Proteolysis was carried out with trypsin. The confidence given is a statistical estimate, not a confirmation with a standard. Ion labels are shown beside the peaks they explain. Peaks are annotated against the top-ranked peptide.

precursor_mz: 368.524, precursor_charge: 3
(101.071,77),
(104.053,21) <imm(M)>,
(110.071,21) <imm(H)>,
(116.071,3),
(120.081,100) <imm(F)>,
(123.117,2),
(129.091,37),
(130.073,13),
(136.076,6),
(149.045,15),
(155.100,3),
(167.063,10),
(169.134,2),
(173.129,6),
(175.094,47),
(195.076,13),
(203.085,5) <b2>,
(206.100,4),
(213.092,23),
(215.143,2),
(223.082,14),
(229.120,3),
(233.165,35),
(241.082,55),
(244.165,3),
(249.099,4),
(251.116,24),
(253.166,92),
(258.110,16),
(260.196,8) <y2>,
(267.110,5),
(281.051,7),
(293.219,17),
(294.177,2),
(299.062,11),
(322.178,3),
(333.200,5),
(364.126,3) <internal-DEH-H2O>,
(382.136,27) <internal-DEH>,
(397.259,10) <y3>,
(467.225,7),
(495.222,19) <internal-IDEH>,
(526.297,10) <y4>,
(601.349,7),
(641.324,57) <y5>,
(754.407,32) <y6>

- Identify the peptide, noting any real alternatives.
  AMFIDEHLK (confidence 99%)

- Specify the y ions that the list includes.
  y2, y3, y4, y5 and y6.

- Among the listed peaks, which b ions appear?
  b2.

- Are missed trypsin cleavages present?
  Missed cleavages: none.